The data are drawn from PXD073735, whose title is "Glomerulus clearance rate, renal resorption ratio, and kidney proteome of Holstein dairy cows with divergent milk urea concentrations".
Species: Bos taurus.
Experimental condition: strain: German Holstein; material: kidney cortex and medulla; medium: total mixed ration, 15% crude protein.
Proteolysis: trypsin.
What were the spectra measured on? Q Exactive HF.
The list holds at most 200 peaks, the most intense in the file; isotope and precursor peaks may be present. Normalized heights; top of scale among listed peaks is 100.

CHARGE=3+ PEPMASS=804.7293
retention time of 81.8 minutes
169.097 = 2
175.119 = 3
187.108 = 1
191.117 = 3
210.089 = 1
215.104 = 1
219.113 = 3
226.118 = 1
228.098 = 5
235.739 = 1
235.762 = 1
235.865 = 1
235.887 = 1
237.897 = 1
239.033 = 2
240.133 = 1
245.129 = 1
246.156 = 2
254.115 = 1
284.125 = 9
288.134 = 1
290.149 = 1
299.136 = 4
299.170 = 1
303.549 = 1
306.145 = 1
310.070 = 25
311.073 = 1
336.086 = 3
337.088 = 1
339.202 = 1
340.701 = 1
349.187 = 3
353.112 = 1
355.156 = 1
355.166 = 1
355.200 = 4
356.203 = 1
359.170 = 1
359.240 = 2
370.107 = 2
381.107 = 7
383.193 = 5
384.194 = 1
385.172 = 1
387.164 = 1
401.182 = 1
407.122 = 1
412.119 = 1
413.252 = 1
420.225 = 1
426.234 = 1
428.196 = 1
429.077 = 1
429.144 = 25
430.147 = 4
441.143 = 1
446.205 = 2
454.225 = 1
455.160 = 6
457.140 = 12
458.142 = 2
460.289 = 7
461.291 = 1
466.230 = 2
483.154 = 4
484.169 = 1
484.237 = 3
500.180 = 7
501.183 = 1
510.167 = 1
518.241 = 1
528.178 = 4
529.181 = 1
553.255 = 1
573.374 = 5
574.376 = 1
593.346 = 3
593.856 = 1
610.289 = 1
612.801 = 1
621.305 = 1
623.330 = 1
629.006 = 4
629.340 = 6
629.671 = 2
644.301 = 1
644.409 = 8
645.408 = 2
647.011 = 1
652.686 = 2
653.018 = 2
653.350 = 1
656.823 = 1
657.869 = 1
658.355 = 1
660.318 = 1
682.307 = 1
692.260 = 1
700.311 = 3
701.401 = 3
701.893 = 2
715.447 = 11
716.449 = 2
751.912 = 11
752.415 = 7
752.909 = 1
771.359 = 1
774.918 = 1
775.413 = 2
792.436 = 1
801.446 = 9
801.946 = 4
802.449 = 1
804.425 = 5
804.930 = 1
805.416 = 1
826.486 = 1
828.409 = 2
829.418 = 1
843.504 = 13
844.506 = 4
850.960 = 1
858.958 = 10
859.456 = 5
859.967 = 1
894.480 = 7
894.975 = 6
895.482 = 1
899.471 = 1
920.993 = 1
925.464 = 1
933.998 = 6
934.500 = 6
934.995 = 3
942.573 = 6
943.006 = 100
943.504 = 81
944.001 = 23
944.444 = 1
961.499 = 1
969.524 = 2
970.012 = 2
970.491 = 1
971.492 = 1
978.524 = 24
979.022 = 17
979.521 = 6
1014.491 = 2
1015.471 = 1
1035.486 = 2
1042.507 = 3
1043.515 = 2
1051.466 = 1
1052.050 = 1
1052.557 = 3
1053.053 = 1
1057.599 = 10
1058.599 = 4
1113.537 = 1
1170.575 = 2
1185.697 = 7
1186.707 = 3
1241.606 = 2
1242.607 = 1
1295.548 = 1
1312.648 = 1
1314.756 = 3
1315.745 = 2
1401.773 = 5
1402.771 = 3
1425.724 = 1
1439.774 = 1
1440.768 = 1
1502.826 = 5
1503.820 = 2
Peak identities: 169.097 is internal-AP, 175.119 is y1, 187.108 is internal-DV-CO, 191.117 is internal-AF-CO, 215.104 is internal-DV, 219.113 is internal-AF, 239.033 is b2, 240.133 is internal-APA, 246.156 is y2, 284.125 is internal-PAD, 290.149 is internal-AFA, 299.170 is internal-VQA, 310.070 is b3, 311.073 is b3 isotope, 359.240 is y3, 370.107 is internal-C[Trioxidation]AF, 383.193 is internal-PADV, 384.194 is internal-PADV isotope, 413.252 is y8-H2O 2+, 429.144 is a4, 430.147 is a4 isotope, 441.143 is internal-C[Trioxidation]AFA, 457.140 is b4, 458.142 is b4 isotope, 460.289 is y4, 461.291 is y4 isotope, 484.237 is internal-PADVT, 500.180 is a5, 501.183 is a5 isotope, 510.167 is b5-H2O, 528.178 is b5, 529.181 is b5 isotope, 573.374 is y5, 574.376 is y5 isotope, 593.346 is y11 2+, 644.409 is y6, 645.408 is y6 isotope, 657.869 is y12 2+, 715.447 is y7, 716.449 is y7 isotope, 751.912 is y14 2+, 752.415 is y14 2+ isotope, 792.436 is y15-H2O 2+, 801.446 is y15 2+, 801.946 is y15 2+ isotope, 802.449 is y15 2+ 2nd isotope, 826.486 is y8-NH3, 843.504 is y8, 844.506 is y8 isotope, 858.958 is y16 2+, 859.456 is y16 2+ isotope, 894.480 is y17 2+, 894.975 is y17 2+ isotope, 895.482 is y17 2+ 2nd isotope, 933.998 is y18-H2O 2+, 934.500 is y18-H2O 2+ isotope, 934.995 is y18-H2O 2+ 2nd isotope, 942.573 is y9, 943.006 is y18 2+, 943.504 is y18 2+ isotope, 944.001 is y18 2+ 2nd isotope, 969.524 is y19-H2O 2+, 970.012 is y19-NH3 2+, 978.524 is y19 2+, 979.022 is y19 2+ isotope, 979.521 is y19 2+ 2nd isotope, 1052.050 is y20 2+, 1052.557 is y20 2+ isotope, 1053.053 is y20 2+ 2nd isotope, 1057.599 is y10, 1058.599 is y10 isotope, 1185.697 is y11, 1186.707 is y11 isotope, 1401.773 is y13, 1402.771 is y13 isotope, 1502.826 is y14, 1503.820 is y14 isotope
Peptide: SC[Trioxidation]AFAPADVTSEKDVQAALTLAR
Reliability: high
Mods: trioxidation on C2; From protein: 3-hydroxyacyl-CoA dehydrogenase type-2 (HSD17B10, O02691); Neutral mass: 2411.166 Da